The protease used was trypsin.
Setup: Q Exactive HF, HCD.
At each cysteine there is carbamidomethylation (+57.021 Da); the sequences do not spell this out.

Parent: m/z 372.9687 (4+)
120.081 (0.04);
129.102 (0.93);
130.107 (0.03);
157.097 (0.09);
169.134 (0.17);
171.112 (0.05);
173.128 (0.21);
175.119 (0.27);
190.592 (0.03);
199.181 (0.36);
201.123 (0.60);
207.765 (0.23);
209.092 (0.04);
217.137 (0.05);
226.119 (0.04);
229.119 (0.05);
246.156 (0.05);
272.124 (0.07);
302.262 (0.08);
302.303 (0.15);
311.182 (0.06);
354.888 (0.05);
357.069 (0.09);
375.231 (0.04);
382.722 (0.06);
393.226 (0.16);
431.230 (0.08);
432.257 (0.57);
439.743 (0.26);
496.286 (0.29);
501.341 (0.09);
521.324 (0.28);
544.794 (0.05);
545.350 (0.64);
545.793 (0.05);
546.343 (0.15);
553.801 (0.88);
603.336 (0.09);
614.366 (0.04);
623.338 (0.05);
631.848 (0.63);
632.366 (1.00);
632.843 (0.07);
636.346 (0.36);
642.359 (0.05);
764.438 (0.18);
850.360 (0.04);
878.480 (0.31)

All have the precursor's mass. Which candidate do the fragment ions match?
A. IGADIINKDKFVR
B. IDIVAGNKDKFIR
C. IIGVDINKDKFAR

Answer: C, IIGVDINKDKFAR. Matches among the b and y ions: 2 for A, 2 for B and 13 for C.

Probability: 0.99
Explained peaks: 175.12: y1 | 246.16: y2 | 393.23: y3 | 521.32: y4 | 636.35: y5 | 764.44: y6 | 382.72: y6++ | 878.48: y7 | 439.74: y7++ | 496.29: y8++ | 553.80: y9++ | 603.34: y10++ | 631.85: y11++ | 431.23: y7-NH3++ | 544.79: y9-H2O++ | 623.34: y11-NH3++ | 199.18: a2 | 129.10: int(GV-CO) | 157.10: int(GV) | 171.11: int(IG) | 201.12: int(DI-CO) | 229.12: int(DI) | 272.12: int(GVD) | 120.08: imm. F | 130.11: int(GV-CO) 13C